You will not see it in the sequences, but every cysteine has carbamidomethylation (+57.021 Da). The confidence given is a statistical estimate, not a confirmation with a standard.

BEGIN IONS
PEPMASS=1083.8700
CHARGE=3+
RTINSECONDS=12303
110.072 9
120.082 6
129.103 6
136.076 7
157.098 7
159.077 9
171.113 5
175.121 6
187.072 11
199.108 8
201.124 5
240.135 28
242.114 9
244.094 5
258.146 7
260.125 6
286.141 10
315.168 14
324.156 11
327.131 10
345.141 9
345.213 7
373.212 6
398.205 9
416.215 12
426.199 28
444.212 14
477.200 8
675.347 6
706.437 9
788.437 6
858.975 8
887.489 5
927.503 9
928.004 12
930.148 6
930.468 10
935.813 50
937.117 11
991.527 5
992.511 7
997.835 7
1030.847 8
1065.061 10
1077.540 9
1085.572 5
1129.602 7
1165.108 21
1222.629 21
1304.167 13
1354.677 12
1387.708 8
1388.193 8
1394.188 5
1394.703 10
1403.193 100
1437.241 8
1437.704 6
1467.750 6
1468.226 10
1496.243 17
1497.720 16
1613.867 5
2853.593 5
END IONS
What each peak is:
175.121 → y_1 +R
675.347 → y_7
788.437 → y_8 +L
887.489 → y_9 +V
1129.602 → y_11 +EI
858.975 → y_16(2+)
927.503 → y_17(2+) +H
991.527 → y_18(2+) +Q
1065.061 → y_19(2+) +F
1165.108 → y_21(2+) +AE
1222.629 → y_22(2+) +D
1304.167 → y_23(2+) +Y
1354.677 → y_24(2+) +T
1403.193 → y_25(2+) +P
1467.750 → y_26(2+) +E
1496.243 → y_27(2+) +G
997.835 → y_27(3+)
1030.847 → y_28(3+) +V
159.077 → b_2 +GT
258.146 → b_3 +V
315.168 → b_4 +G
444.212 → b_5 +E
286.141 → y_6-NH3(2+)
1394.188 → y_25-H2O(2+)
1394.703 → y_25-NH3(2+)
240.135 → b_3-H2O
426.199 → b_5-H2O
416.215 → a_5
1077.540 → precursor-H2O(3+)
129.103 → internal VG-CO
157.098 → internal VG
171.113 → internal PT-CO
187.072 → internal GE
199.108 → internal PT
201.124 → internal TV
244.094 → internal NE
477.200 → internal PTYD
110.072 → imm H
120.082 → imm F
136.076 → imm Y
928.004 → y_17(2+) iso1
Suggested sequence: GTVGEPTYDAEFQHFLRGNEIVLSAGSTPR isolated at M+1 (90%)
PTMs: none
Molecular formula: C143H218N40O47
Monoisotopic mass: 3247.5898 Da
Taxon: Homo sapiens
Neutral mass: 3248.588 Da (M+1 peak)
Order not fixed by the main ion series: G1-T2, A10-E11, F15-N19, E20-I21, S24-P29

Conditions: The material is from Homo sapiens. Ions fragmented via HCD.